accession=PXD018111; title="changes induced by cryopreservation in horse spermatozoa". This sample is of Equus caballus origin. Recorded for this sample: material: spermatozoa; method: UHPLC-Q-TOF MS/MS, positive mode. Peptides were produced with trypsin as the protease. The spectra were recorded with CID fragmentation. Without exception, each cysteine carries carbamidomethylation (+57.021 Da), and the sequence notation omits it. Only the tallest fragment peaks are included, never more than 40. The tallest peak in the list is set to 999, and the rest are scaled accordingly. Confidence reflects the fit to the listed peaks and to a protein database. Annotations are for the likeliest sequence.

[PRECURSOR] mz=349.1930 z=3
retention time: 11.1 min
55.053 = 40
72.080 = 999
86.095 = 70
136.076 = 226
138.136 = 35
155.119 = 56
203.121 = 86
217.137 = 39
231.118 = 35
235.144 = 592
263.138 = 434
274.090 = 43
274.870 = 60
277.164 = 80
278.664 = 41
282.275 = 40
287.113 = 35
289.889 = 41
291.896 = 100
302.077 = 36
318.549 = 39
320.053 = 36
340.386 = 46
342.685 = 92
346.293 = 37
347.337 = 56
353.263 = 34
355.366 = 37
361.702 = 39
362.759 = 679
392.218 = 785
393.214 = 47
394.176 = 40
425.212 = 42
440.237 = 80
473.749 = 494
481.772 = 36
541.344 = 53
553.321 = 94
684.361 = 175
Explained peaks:
72.080,imm V
392.218,y6++
235.144,a2+
473.749,y7++
263.138,b2+
136.076,imm Y
684.361,y5+
553.321,y4+
342.685,y5++
203.121,internal VM-CO
277.164,y4++
440.237,y3+
86.095,imm L/I
231.118,internal VM
ID: VYVMLHQR
Match confidence: firm, 99%
Modifications: none
Precursor mass error: +3.2 ppm
Bond coverage: 5 of 7
Protein: Zona pellucida binding protein (ZPBP, A0A3Q2GWC0)
Protein positions: 205-212
Taxon: Equus caballus
Stretches of unproven order: H6-R8